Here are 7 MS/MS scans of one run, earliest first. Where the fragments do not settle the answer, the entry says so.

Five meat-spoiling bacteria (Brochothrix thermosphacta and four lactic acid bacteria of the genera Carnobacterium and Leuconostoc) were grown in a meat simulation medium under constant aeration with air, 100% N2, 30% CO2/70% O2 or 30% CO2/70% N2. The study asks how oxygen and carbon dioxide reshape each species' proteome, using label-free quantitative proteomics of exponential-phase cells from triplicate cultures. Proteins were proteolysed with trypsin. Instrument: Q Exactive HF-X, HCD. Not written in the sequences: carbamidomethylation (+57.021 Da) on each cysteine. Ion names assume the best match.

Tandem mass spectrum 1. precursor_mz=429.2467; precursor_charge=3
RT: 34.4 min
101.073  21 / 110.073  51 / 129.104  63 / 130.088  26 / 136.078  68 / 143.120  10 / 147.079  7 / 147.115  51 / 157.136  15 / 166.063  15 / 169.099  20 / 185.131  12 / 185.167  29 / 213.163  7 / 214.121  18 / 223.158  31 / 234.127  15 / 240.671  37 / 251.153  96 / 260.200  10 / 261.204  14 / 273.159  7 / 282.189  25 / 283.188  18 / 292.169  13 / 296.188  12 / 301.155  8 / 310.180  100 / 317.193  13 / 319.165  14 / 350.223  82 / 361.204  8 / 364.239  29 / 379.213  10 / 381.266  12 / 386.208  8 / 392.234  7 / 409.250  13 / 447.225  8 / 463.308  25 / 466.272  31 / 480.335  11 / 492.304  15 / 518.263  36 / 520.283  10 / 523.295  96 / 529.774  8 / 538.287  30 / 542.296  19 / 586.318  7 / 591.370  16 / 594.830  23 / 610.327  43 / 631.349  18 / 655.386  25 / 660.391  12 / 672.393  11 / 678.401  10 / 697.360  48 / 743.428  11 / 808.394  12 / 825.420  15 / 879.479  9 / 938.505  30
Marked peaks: 147.115 = y1, 319.165 = y3, 447.225 = y4, 518.263 = y5, 631.349 = y6, 386.208 = b4, 542.296 = b6, 655.386 = b7, 129.104 = y1-H2O, 130.088 = y1-NH3, 301.155 = y3-H2O, 169.099 = b2-NH3, 101.073 = imm. Q
Assignment: KGEAVGLIAQGDK
Estimated confidence: 0.90
PTMs: none; Theoretical neutral mass: 1284.7038 Da; Matched intensity: 20%; Cleavages seen: 7 of 12; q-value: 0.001; Protein: P-type Cu(+) transporter (RAK27_17005, A0AAW9JU17)
Likely interfering peptide: VLHIQSSGGVYK [z=3] - 213.163 = b2, 310.180 = y2, 350.223 = b3, 409.250 = y3, 463.308 = b4, 466.272 = y4, 523.295 = y5, 591.370 = b5, 610.327 = y6, 678.401 = b6, 697.360 = y7, 825.420 = y8, 879.479 = b9, 938.505 = y9

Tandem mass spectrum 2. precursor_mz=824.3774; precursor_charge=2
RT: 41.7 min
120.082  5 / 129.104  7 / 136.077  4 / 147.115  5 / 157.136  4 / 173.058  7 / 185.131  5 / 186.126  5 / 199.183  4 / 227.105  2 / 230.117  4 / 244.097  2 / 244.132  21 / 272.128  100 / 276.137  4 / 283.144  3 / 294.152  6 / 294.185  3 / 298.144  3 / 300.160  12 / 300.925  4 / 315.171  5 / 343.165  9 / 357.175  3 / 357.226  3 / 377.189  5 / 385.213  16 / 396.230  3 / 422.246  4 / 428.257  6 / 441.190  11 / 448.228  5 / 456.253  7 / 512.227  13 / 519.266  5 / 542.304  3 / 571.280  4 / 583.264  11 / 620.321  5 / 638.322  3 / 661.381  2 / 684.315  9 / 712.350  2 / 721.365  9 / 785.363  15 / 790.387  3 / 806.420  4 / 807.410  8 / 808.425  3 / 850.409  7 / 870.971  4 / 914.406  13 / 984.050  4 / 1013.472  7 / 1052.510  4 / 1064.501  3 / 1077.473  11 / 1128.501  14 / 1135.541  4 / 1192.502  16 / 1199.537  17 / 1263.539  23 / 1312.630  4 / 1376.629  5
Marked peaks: 147.115 = y1, 294.152 = y2, 441.190 = y3, 512.227 = y4, 583.264 = y5, 684.315 = y6, 785.363 = y7, 914.406 = y8, 1077.473 = y9, 1192.502 = y10, 1263.539 = y11, 1376.629 = y12, 173.058 = b2, 272.128 = b3, 385.213 = b4, 456.253 = b5, 571.280 = b6, 129.104 = y1-H2O, 377.189 = y3-CH4SO, 448.228 = y4-CH4SO, 519.266 = y5-CH4SO, 721.365 = y7-CH4SO, 850.409 = y8-CH4SO, 1013.472 = y9-CH4SO, 1128.501 = y10-CH4SO, 1199.537 = y11-CH4SO, 1312.630 = y12-CH4SO, 244.132 = a3, 428.257 = a5, 157.136 = IA-CO internal, 185.131 = IA internal, 300.160 = IAD internal, 136.077 = imm. Y
Assignment: DGVIADYETTAAM(ox)M(ox)K
Estimated confidence: 0.99
PTMs: oxidation on M13 and oxidation on M14; Theoretical neutral mass: 1646.7168 Da; Matched intensity: 77%; Cleavages seen: 13 of 14; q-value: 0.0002

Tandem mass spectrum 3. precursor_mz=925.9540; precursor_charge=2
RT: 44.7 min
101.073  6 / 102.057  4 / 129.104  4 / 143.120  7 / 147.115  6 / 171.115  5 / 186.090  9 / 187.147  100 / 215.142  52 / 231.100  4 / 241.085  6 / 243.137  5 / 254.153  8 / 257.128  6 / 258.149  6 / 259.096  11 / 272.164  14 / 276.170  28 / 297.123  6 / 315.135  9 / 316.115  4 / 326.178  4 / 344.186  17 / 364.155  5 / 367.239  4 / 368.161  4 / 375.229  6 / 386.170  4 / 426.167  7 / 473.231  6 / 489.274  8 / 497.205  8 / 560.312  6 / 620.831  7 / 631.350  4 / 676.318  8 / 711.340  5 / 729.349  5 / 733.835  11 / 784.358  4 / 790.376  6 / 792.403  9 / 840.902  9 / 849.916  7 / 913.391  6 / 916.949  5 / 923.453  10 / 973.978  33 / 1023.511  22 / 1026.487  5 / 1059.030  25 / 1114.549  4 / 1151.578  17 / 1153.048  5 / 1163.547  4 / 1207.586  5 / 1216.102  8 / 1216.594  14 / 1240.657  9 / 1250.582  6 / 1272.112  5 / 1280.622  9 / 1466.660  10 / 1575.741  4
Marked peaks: no assignments
Assignment: no reliable match

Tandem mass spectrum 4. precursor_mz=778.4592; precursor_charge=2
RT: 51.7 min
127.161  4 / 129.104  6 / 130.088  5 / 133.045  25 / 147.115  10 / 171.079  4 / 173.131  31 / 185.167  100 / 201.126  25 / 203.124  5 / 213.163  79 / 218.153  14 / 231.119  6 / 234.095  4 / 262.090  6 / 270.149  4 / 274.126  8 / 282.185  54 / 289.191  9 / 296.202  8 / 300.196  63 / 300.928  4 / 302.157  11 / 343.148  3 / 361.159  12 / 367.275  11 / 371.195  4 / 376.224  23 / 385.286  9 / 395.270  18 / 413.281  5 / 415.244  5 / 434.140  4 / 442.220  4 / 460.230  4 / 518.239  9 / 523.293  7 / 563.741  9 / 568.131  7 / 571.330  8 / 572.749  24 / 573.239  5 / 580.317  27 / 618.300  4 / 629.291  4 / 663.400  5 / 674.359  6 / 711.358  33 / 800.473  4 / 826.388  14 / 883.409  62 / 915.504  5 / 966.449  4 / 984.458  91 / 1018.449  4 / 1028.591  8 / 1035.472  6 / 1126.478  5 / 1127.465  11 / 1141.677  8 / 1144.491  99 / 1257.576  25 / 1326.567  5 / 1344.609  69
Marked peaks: 571.330 = y5, 800.473 = y7, 915.504 = y8, 1028.591 = y9, 1141.677 = y10, 663.400 = y12(2+), 231.119 = b2, 302.157 = b3, 415.244 = b4, 203.124 = a2
Assignment: MVAILLDTKGPEIR
Estimated confidence: 0.90
PTMs: none; Theoretical neutral mass: 1554.8803 Da; Matched intensity: 6%; Cleavages seen: 7 of 13; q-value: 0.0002
Likely interfering peptide: VLSLCTGDMGFSAAK [z=2] - 147.115 = y1, 213.163 = b2, 218.153 = y2, 289.191 = y3, 300.196 = b3, 376.224 = y4, 413.281 = b4, 523.293 = y5, 580.317 = y6, 711.358 = y7, 826.388 = y8, 883.409 = y9, 984.458 = y10, 1144.491 = y11, 1257.576 = y12, 1344.609 = y13

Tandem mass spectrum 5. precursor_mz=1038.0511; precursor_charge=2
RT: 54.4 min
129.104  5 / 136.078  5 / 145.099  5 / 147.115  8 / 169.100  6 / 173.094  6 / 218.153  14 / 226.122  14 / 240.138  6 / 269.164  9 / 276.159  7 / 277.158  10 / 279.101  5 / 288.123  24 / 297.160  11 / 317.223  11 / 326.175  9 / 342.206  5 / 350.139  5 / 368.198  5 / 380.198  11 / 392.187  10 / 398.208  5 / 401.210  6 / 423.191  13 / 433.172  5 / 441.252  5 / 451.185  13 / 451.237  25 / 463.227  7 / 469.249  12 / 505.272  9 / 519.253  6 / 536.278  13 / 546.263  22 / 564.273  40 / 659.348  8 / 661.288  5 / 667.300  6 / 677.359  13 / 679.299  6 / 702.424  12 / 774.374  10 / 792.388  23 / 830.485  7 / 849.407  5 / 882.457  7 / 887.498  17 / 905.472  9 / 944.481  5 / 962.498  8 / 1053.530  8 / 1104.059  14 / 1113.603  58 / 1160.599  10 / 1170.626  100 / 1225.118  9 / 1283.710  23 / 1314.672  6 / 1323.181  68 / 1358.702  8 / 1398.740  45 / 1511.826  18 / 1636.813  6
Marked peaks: 147.115 = y1, 218.153 = y2, 317.223 = y3, 702.424 = y8, 830.485 = y10, 887.498 = y11, 1113.603 = y13, 1170.626 = y14, 1283.710 = y15, 1398.740 = y16, 1511.826 = y17, 173.094 = b2, 288.123 = b3, 451.185 = b4, 564.273 = b5, 677.359 = b6, 792.388 = b7, 905.472 = b8, 962.498 = b9, 129.104 = y1-H2O, 546.263 = b5-H2O, 659.348 = b6-H2O, 774.374 = b7-H2O, 944.481 = b9-H2O, 145.099 = a2, 423.191 = a4, 536.278 = a5, 277.158 = YL internal, 279.101 = DY internal, 342.206 = LID internal, 350.139 = ADY internal, 392.187 = DYL internal, 463.227 = ADYL internal, 505.272 = DYLI internal, 136.078 = imm. Y
Assignment: TADYLIDLGPEGGAGGGTLVAK
Estimated confidence: 0.99
PTMs: none; Theoretical neutral mass: 2074.0582 Da; Matched intensity: 66%; Cleavages seen: 14 of 21; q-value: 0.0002; Protein: UvrABC system protein A (uvrA, A0A2R7ZYT8)

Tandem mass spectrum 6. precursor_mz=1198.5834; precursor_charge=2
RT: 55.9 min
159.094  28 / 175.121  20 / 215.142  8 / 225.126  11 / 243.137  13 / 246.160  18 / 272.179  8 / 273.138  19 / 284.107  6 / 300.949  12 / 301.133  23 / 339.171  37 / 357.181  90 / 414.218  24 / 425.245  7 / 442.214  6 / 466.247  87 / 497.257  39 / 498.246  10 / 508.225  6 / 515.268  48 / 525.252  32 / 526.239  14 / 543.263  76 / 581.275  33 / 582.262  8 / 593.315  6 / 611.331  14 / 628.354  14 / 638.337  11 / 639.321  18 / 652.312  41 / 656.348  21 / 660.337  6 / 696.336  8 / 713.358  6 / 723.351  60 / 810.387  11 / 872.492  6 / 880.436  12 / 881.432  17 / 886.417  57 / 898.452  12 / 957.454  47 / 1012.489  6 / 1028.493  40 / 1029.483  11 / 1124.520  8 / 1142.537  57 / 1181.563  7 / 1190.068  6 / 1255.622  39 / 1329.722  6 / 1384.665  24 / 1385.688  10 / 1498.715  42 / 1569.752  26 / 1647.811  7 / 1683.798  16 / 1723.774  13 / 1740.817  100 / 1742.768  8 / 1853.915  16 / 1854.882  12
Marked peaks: 175.121 = y1, 246.160 = y2, 466.247 = y4, 581.275 = y5, 652.312 = y6, 723.351 = y7, 886.417 = y8, 957.454 = y9, 1028.493 = y10, 1142.537 = y11, 1255.622 = y12, 1384.665 = y13, 1498.715 = y14, 1569.752 = y15, 1683.798 = y16, 1740.817 = y17, 1853.915 = y18, 243.137 = b2, 357.181 = b3, 543.263 = b4, 656.348 = b5, 898.452 = b8, 1012.489 = b9, 1723.774 = y17-NH3, 225.126 = b2-H2O, 339.171 = b3-H2O, 525.252 = b4-H2O, 526.239 = b4-NH3, 638.337 = b5-H2O, 639.321 = b5-NH3, 810.387 = b7-NH3, 880.436 = b8-H2O, 881.432 = b8-NH3, 1124.520 = b10-NH3, 215.142 = a2, 515.268 = a4, 628.354 = a5, 1190.068 = prec-NH3(2+), 273.138 = NW-CO internal, 301.133 = NW internal, 414.218 = LNW internal, 159.094 = imm. W
Assignment: ELNWIGNANELNAAYAADGYAR
Estimated confidence: 0.99
PTMs: none; Theoretical neutral mass: 2395.1193 Da; Matched intensity: 86%; Cleavages seen: 19 of 21; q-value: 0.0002; Protein: Alpha-keto-acid decarboxylase (RAK27_02495, A0AAW9JPW6)

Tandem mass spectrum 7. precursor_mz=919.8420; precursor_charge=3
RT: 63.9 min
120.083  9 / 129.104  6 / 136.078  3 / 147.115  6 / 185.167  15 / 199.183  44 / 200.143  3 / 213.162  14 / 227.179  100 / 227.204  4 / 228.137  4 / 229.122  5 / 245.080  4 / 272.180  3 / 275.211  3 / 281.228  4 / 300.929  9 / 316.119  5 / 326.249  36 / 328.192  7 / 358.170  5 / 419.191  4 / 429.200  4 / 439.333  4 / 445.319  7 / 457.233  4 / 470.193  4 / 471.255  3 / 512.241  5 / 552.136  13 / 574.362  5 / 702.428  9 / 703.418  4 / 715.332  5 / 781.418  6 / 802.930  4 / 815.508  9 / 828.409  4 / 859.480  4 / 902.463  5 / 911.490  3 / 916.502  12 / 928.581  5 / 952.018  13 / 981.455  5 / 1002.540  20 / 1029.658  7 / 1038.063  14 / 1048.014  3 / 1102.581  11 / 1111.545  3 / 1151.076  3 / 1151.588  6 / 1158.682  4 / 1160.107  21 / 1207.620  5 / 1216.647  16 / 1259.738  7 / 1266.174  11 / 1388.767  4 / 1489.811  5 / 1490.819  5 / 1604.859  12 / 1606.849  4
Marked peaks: 147.115 = y1, 275.211 = y2, 445.319 = y4, 574.362 = y5, 702.428 = y6, 815.508 = y7, 1158.682 = y10, 1259.738 = y11, 1388.767 = y12, 1604.859 = y14, 802.930 = y14(2+), 859.480 = y15(2+), 916.502 = y16(2+), 952.018 = y17(2+), 1002.540 = y18(2+), 1038.063 = y19(2+), 1102.581 = y20(2+), 1160.107 = y21(2+), 1216.647 = y22(2+), 1266.174 = y23(2+), 227.179 = b2, 326.249 = b3, 439.333 = b4, 129.104 = y1-H2O, 1151.588 = y21-NH3(2+), 199.183 = a2, 185.167 = LV-CO internal, 200.143 = NI-CO internal, 213.162 = LV internal, 228.137 = NI internal, 229.122 = LD internal, 245.080 = DE internal, 316.119 = DEA internal, 328.192 = VLD internal, 429.200 = LDEA internal, 457.233 = VLDE internal
Assignment: ILVLDEATANIDTETETLIQEGLKK
Estimated confidence: 0.99
PTMs: none; Theoretical neutral mass: 2756.4695 Da; Matched intensity: 77%; Cleavages seen: 19 of 24; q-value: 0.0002